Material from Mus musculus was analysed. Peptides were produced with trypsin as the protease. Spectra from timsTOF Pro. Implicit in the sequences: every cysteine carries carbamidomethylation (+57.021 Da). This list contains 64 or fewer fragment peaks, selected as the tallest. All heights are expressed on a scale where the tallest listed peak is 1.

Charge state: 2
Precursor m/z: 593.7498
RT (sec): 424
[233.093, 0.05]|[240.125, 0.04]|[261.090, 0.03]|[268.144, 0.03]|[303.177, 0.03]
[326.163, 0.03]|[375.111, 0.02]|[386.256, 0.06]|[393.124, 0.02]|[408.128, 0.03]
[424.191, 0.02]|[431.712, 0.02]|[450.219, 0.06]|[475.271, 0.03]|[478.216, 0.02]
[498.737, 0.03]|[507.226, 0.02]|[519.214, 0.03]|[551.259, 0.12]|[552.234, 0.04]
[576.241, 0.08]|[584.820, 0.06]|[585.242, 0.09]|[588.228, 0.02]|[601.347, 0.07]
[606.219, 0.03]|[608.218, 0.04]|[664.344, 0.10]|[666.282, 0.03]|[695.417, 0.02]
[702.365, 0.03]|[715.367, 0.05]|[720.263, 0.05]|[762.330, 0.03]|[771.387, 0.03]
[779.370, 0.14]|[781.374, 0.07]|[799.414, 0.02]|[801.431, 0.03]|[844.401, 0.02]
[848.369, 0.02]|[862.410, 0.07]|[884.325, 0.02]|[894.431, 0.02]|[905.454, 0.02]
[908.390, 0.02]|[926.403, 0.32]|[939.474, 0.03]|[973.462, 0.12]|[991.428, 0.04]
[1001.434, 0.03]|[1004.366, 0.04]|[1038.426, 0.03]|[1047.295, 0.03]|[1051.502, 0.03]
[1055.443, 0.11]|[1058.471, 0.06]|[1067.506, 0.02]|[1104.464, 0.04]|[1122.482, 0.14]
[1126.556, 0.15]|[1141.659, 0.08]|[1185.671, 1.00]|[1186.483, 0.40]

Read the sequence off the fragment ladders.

The precursor has m/z 593.7498 and charge 2+, which gives a neutral mass of 1185.485 Da.

Reading the y ions from the C-terminus, with water plus a proton (19.018) as the start:
y2 303.177: +284.159 = perhaps Q + R (order unknown)
y3 450.219: +147.042 = M(+15.99)
y4 551.259: +101.040 = T
y5 664.344: +113.085 = L/I
y6 779.370: +115.026 = D
y7 926.403: +147.033 = M(+15.99)
y8 1055.443: +129.040 = E
From the final y ion to the full peptide (MH+): 131.05 = M

Reading from the N-terminal end, the b series starts at a proton (1.007):
b2 261.090: +260.083 = perhaps E + M (order unknown)
b3 408.128: +147.038 = M(+15.99)
b ion 884.325: +476.197 = unidentified residues
From the final b ion to the whole peptide (MH+ minus water): 284.16 = perhaps Q + R (order unknown)

From these steps alone: MEM(ox)DLTM(ox)[gap 284.159]. Mass does not tell L from I, so L stands for either.

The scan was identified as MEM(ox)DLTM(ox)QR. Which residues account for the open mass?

284.159 = QR (calculated 284.160)
Total: 1185.483 Da calculated, 1185.485 Da from the precursor.

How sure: 0.99
Identified fragments:
303.177,y2
450.219,y3
551.259,y4
664.344,y5
779.370,y6
926.403,y7
1055.443,y8
261.090,b2
408.128,b3
884.325,b7
715.367,y6-CH4SO
862.410,y7-CH4SO
908.390,y7-H2O
1038.426,y8-NH3
233.093,a2
585.242,precursor-NH3^2+
1186.483,precursor